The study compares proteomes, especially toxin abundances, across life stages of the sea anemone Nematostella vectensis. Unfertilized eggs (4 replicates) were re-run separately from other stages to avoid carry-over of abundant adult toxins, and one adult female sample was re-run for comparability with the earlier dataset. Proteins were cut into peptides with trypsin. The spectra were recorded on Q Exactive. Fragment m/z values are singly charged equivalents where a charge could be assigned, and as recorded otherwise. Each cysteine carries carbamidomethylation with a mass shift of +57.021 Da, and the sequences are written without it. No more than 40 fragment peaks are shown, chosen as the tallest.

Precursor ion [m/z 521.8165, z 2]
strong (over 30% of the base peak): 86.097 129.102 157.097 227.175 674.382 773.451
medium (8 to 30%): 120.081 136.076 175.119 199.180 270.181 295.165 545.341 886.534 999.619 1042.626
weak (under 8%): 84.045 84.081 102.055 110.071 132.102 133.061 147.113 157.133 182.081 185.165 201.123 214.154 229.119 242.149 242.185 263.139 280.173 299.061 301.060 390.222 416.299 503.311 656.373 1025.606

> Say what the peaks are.
175.12 (y1) | 416.30 (y3) | 545.34 (y4) | 674.38 (y5) | 773.45 (y6) | 886.53 (y7) | 157.10 (b1) | 270.18 (b2) | 656.37 (y5-H2O) | 129.10 (a1) | 242.19 (a2) | 1042.63 (prec) | 201.12 (int. VE-CO) | 229.12 (int. VE) | 84.05 (E-H2O immonium) | 84.08 (K-NH3 immonium) | 86.10 (L/I immonium) | 102.06 (E immonium)

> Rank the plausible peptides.
(carb)-LLVEELKR, probability 0.90

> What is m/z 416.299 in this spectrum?
The peak at m/z 416.299 belongs to y3, i.e. the last 3 residues (LKR), charge 1+.